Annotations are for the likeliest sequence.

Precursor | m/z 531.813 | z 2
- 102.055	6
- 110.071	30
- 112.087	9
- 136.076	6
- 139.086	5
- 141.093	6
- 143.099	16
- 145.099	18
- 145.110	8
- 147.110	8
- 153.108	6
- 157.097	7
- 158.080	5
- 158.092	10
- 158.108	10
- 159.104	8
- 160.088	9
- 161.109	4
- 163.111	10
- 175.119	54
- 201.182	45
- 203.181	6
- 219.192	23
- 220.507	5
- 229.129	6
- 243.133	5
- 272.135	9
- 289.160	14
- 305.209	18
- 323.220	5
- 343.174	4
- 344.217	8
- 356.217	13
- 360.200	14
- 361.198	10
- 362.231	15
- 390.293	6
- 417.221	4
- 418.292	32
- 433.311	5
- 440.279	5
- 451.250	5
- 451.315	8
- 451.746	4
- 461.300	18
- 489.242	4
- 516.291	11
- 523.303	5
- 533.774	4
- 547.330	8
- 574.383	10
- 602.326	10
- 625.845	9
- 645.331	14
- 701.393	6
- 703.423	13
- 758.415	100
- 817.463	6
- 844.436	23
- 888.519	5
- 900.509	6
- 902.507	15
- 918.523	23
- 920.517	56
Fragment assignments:
- y1, 175.119
- y3, 360.200
- y4, 489.242
- y5, 602.326
- y6, 701.393
- b1, 362.231
- b2, 461.300
- b3, 574.383
- b4, 703.423
- b5, 817.463
- b6, 888.519
- y1-NH3, 158.092
- y2-NH3, 229.129
- y3-NH3, 343.174
- a2, 433.311
- p-NH3^2, 523.303
- E immonium, 102.055
- R-NH3 immonium, 112.087
Call: (itraq8)-GVLENAR, firm, 98%
Modifications: an iTRAQ 8-plex tag on the N-terminus | Calculated mass: 1061.6136 Da | Intensity explained: 24% | Cleavages seen: 6 of 6 | Protein: Putative metalloreductase STEAP3 isoform X6 (C7M84_004491, A0A3R7PMM3) | Protein positions: 125-131 | Taxon: Penaeus vannamei | Observed mass: 1061.611 Da | Order taken from the database: none

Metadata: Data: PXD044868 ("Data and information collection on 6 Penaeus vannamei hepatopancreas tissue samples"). This one is from Penaeus vannamei. Sample details: material: hepatopancreas; treatment: white spot syndrome virus infection; time: 12 h post infection. Digest: trypsin. Note that the instrument was Q Exactive HF.